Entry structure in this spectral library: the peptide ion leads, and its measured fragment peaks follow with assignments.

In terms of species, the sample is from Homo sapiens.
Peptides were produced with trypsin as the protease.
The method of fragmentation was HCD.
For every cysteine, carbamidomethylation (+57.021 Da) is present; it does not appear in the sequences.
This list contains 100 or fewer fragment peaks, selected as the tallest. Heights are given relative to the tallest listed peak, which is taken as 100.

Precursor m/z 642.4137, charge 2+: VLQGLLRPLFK
101.071 60 immonium Q
102.055 7
104.053 4
110.071 5
115.087 2
120.081 30 immonium F
129.102 24 y1-H2O
130.065 4
130.087 19 y1-NH3
131.118 6
136.076 8
143.118 2 int. GL-CO
147.113 40 y1
159.078 2
159.092 9
171.113 2 int. GL
173.129 5
175.119 5
183.149 4 int. PL-CO
185.021 14
185.038 2
185.165 97 a2
186.087 7 int. QG
187.145 4
197.129 3
201.123 5
211.144 6 int. PL
213.087 2
213.160 42 b2
215.139 5
225.123 4
226.120 2
233.164 2
242.150 17 int. LQ
243.135 3
244.093 2
244.165 3
262.151 2
270.185 3
276.172 3 y2-H2O
278.153 8
282.145 3
294.181 21 y2
299.172 10 int. LQG
323.209 2 b3-H2O
327.166 5
341.146 4
341.218 10 b3
358.212 2 int. PLF
381.214 2 b4-NH3
384.265 2
393.182 3
398.240 8 b4
440.299 3 int. GLLR
462.227 2
463.291 2
472.310 2 y8++
483.329 4 a5
504.320 19 y4
511.324 3 b5
518.821 2
527.333 26
527.827 46 y9-NH3++
536.339 45 y9++
551.333 3
553.301 3
566.368 2
568.356 2
569.357 2 b10++
575.365 4
586.329 4
591.276 4
592.879 33 y10++
633.907 4 p-NH3++
660.420 17 y5
662.311 7
666.387 2
718.414 3
761.472 4
773.505 33 y6
778.504 5
779.489 2
780.510 15 b7
797.503 3
815.517 8
886.581 14 y7
887.595 7
908.535 6
925.568 8
927.586 2
943.608 100 y8
962.661 4
990.648 12 b9
1038.653 4
1053.666 5
1054.644 20 y9-NH3
1071.668 68 y9
1109.727 4 a10
1137.717 10 b10
1184.759 4 y10
P(correct): 99%

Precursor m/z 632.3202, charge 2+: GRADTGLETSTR
101.071 12
110.072 9
112.088 10 immonium R-NH3
115.087 3
129.103 21
130.087 7
131.118 2
147.113 18
157.109 3 y1-H2O
173.057 6
175.119 46 y1
185.142 25
185.160 4
185.165 3
197.104 19 b2-NH3
201.125 2
213.161 3
214.130 10 b2
216.099 6
228.135 15
230.115 3
239.115 2
242.150 16
248.161 9
259.141 6 y2-NH3
260.197 9
261.155 11
268.142 6 b3-NH3
271.177 9
272.124 14
272.173 2
285.164 2 b3
286.150 3
315.204 3
327.131 7
329.183 3
341.219 8
345.142 9 int. ADTG
345.193 30 y3-H2O
346.172 3 y3-NH3
358.211 11
359.194 10
360.227 2
361.228 3
363.198 2 y3
371.189 15
372.193 23
373.196 23 y7-H2O++
376.220 13
389.240 3
390.243 4
391.246 9
400.193 35 b4
405.224 2
426.213 19
442.268 6
447.221 3 y4-NH3
458.225 4
458.289 7
460.232 3
460.298 3
464.247 19 y4
475.291 4
486.283 12
498.346 3
534.267 2
560.320 2
567.787 3
570.361 4
572.319 25
586.308 2
588.372 100
589.351 11
590.319 3
593.294 7 y5
595.292 3 y11-NH3++
597.349 3
600.325 10
601.308 2
602.317 3
610.305 16
614.329 17
614.801 10
615.312 16
622.809 3
623.317 14 p-H2O++
623.812 20 p-NH3++
671.348 6 b7
706.368 3 y6
763.393 15 y7
800.391 16 b8
864.443 34 y8
901.453 6
902.437 2
970.461 3 b10-H2O
979.472 7 y9
1045.478 3
1050.503 16 y10
1061.517 3 a11
1089.515 3 b11
P(correct): 99%

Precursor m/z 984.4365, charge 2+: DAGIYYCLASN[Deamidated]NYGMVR
110.072 3
120.081 8
133.043 10 immonium C(cam)
136.076 37 immonium Y
136.704 3
143.118 17
145.465 3
159.077 11 a2
171.077 3
175.119 34 y1
181.098 4
187.072 17 b2
199.072 4
214.156 3
224.140 3
231.117 4 int. MV
242.151 8 int. AGI
244.093 100 b3
244.556 3
246.128 8 int. CL-CO
249.160 6
274.120 15 int. CL
274.189 8 y2
279.099 3
288.204 5
299.140 17 int. YY-CO
311.172 4
312.157 3
320.124 3
324.101 13 int. YC
327.135 8 int. YY
329.183 39 a4
333.866 3
345.161 8 int. CLA
357.177 41 b4
360.193 5
362.136 14
377.220 3
389.148 4
396.157 9
405.214 7 int. AGIY
407.157 12
418.242 24
426.200 5
437.187 5 int. YCL
459.172 3
462.252 9 y4
474.438 3
475.222 5
487.166 15 int. YYC
492.245 11 a5
502.233 5 b5-H2O
509.241 3
520.242 9 b5
533.270 6
540.285 3
580.239 3
604.309 6
625.312 12 y5
627.182 3
655.308 3 a6
675.286 3
681.282 4
683.309 6 b6
689.278 3
717.393 6
722.334 8 y6-NH3
739.356 100 y6
759.326 6
808.384 5
819.384 3
836.373 6
837.372 6
854.383 35 y7
924.399 7
926.416 4
941.415 62 y8
960.498 3
994.443 11 y9-H2O
1012.453 63 y9
1017.514 11
1025.598 3
1125.535 35 y10
1132.551 7
1220.832 3
1268.564 6
1285.568 37 y11
1292.574 12
1403.623 6
1421.638 5
1431.642 5
1448.630 36 y12
1453.366 5
1535.686 7
1611.695 24 y13
1612.697 33 y13 M+1
1707.540 3
1753.688 3
1810.171 4
1974.051 3
P(correct): 99%

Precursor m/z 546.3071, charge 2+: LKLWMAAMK
101.072 1
102.055 3
104.054 1 immonium M
110.072 15
115.050 1
115.087 1
120.081 20
129.066 3
129.102 100 y1-H2O
130.065 3
130.087 5 y1-NH3
133.128 1
136.076 28
137.116 4
141.102 1
143.118 7
147.113 10 y1
151.138 2
157.134 1
159.092 4 immonium W
173.129 2
183.112 6
183.149 1
185.127 5
185.165 3
195.088 1
196.144 1
197.128 1
197.165 4
199.180 2
201.123 2
202.108 2
211.108 1
214.156 2
216.099 1
221.094 1
225.160 4 b2-NH3
228.135 6
242.149 1
242.186 20 b2
249.090 6
270.181 8
274.121 3 int. MAA
278.154 5 y2
283.143 4
299.174 3
300.171 5
330.149 1
337.259 4 b3-H2O
348.194 1
349.190 7 y3
355.268 8 b3
363.169 1
387.205 2
389.165 2 int. WMA
413.231 1
420.228 9 y4
431.211 1 int. LWM
456.260 1
460.202 4 int. WMAA
467.074 1
478.275 1
481.252 3 y8-NH3++
489.767 12 y8++
494.237 3
502.249 3 int. LWMA
509.245 2
540.323 1
543.842 4
551.267 12 y5
573.285 4
573.984 4
574.068 1
577.346 1
579.325 1
585.317 1
585.806 3
586.799 1
596.310 1
604.823 4
607.324 1
608.315 1
622.327 3
628.314 3
655.346 3
702.411 3
707.361 3
712.377 19
720.406 1
721.397 2
737.350 20 y6
739.346 4
814.461 2 b7
825.465 6
826.458 4
831.471 1
832.446 1
850.431 43 y7
988.515 4
1059.552 3
P(correct): 99%

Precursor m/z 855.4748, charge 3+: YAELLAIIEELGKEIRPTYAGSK
185.130 3 int. LA
197.130 1
199.182 1 int. LL-CO
201.088 3 int. AE
207.113 24 a2
215.141 3 int. EL-CO
227.176 3 int. LL
235.108 28 b2
242.152 3
243.134 5 int. EL
298.213 4 int. LLA
314.171 10 int. AEL
336.157 2 a3
338.208 4 int. ELL-H2O
348.194 3
356.219 4 int. ELL
362.205 2 y4
364.151 40 b3
409.247 3
427.256 8 int. AELL
432.212 4
449.240 7 a4
456.194 1
459.229 1 b4-H2O
461.279 2
466.270 2
477.236 24 b4
485.263 2 int. IIEE
496.780 4 y9++
498.294 5
503.253 1
530.262 1
537.305 2
540.341 1
545.298 5
548.271 6
556.301 3
562.324 7 a5
572.310 1 b5-H2O
590.319 10 b5
607.322 1
611.380 2
616.338 3 y11-H2O++
625.307 1
625.353 1 y11++
633.363 3 a6
653.859 6 y12++
661.356 16 b6
669.385 3
696.731 3
710.402 6 y13++
723.370 4 y7
734.426 3 y20+++
737.367 1
746.447 1 a7
771.430 1
772.107 2
774.442 6 b7
774.926 8 y14++
777.439 6 y21+++
801.116 3 y22+++
808.409 2
812.921 1
830.443 4 y15-H2O++
839.445 21 y15++
850.133 3
850.435 3
879.465 5 y8
886.983 2 y16-H2O++
895.988 52 y16++
912.508 2
918.271 1
924.000 4
943.524 3 y17-H2O++
952.529 49 y17++
979.044 5 y18-H2O++
988.048 100 y18++
992.555 4 y9
1035.583 2 y19-H2O++
1044.590 54 y19++
1051.532 3
1059.584 8
1101.130 18 y20++
1121.597 6 y10
1156.639 2 y21-H2O++
1157.146 4 y21-H2O++ M+1
1165.654 21 y21++
1173.630 1
1201.170 10 y22++
1249.695 2 y11
1306.714 9 y12
1419.794 3 y13
1548.826 2 y14
1677.871 3 y15
1790.962 2 y16
P(correct): 99%